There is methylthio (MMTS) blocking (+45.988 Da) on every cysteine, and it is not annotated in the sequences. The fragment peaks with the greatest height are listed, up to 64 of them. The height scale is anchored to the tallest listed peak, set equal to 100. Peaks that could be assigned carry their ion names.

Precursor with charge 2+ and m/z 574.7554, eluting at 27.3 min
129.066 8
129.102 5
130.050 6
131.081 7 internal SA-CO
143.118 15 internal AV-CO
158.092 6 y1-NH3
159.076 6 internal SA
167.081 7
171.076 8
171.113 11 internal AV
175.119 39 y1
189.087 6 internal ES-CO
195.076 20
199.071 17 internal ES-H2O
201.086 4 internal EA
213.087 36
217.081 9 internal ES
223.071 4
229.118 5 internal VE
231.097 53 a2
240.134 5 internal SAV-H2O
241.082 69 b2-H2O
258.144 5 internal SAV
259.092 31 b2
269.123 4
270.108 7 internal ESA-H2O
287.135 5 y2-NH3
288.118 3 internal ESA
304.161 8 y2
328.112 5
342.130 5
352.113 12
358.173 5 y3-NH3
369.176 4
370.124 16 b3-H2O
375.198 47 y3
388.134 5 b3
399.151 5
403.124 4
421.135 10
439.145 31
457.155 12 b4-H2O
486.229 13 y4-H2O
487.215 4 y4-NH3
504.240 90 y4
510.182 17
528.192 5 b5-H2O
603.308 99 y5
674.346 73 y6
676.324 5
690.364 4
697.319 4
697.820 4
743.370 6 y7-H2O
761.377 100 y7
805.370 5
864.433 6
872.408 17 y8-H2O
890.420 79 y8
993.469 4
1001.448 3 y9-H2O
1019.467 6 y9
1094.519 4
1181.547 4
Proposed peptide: EEESAVEAER
Conf.: very high
PTMs: none
Molecular formula: C45H73N13O22
Theoretical neutral mass: 1147.4993 Da
Precursor error: -2.7 ppm
Bond coverage: 9 of 9
Protein: Uncharacterized protein (AXG93_4751s1330, A0A176VHF4)
Position in protein: 536-545
Protein's organism: Marchantia polymorpha

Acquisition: Biological source: Marchantia polymorpha. enzyme=trypsin. Which instrument and fragmentation? Orbitrap Exploris 480 and HCD.